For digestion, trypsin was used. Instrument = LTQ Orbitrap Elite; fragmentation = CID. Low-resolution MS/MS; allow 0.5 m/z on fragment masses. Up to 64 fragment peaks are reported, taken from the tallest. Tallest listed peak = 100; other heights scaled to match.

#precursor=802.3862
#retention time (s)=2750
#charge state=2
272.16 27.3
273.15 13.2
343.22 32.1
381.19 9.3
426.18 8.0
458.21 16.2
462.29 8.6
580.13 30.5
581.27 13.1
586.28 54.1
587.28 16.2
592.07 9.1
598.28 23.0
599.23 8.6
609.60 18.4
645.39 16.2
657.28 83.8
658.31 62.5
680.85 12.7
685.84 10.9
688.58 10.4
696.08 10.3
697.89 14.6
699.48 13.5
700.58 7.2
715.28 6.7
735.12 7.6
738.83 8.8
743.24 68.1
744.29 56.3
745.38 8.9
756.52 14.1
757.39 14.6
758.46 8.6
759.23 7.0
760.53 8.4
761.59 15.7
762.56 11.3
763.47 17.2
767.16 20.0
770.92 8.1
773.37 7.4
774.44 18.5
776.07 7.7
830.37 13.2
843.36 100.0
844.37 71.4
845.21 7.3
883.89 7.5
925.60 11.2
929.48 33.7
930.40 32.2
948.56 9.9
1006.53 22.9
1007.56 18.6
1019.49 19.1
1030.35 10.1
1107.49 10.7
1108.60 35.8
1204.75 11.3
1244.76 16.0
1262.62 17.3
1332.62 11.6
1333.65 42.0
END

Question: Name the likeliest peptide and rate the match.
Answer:
1. [Gln->pyro-Glu]-QVSAQTYSVAQDAPR - 99%

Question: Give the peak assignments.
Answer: y2 = 272.16, y3 = 343.22, y4 = 458.21, y5 = 586.28, y6 = 657.28, y7 = 756.52, y8 = 843.36, y9 = 1006.53, y10 = 1107.49, b6 = 598.28, b13 = 1332.62, b7-H2O = 743.24, b8-H2O = 830.37, b9-H2O = 929.48, y5 M+1 = 587.28, b6 M+1 = 599.23, y9 M+1 = 1007.56

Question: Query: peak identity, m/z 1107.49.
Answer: It is y10 at m/z 1107.49: the last 10 residues (TYSVAQDAPR), charge 1+.